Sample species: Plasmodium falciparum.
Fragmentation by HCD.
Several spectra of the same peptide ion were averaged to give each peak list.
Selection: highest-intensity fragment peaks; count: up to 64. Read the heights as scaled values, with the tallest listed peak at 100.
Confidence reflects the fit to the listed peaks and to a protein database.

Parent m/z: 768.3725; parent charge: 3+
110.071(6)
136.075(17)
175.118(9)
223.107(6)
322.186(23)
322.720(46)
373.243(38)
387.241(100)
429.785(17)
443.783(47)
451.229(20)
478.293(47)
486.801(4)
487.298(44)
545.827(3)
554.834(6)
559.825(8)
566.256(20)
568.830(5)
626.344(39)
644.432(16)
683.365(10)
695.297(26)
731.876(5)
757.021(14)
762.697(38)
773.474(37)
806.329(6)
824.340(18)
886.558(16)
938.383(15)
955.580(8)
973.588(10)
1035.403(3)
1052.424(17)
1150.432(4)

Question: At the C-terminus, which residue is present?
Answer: Arginine [R].

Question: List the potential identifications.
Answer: (+144.10)-K(+144.10)LNEISYDNNEEDEFR (prob. 99%)

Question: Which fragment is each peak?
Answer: immonium Y 136.075, y1 175.118, y2 322.186, b3^2+ 322.720, b4^2+ 387.241, b5^2+ 443.783, y3 451.229, b6-18^2+ 478.293, b6^2+ 487.298, b7-18^2+ 559.825, y4 566.256, b7^2+ 568.830, b8^2+ 626.344, b3 644.432, b9^2+ 683.365, y5 695.297, b10-17^2+ 731.876, precursor-17^3+ 762.697, b4 773.474, y6-18 806.329, y6 824.340, b5 886.558, y7 938.383, b6-18 955.580, b6 973.588, y8-17 1035.403, y8 1052.424, y9-17 1150.432

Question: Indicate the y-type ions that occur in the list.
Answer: y1, y2, y3, y4, y5, y6, y7 and y8.

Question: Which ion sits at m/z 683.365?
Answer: Identity of m/z 683.365: b9^2+ - the first 9 residues (KLNEISYDN), charge 2+.

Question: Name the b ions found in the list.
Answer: b3, b4, b5, b6, b7, b8 and b9.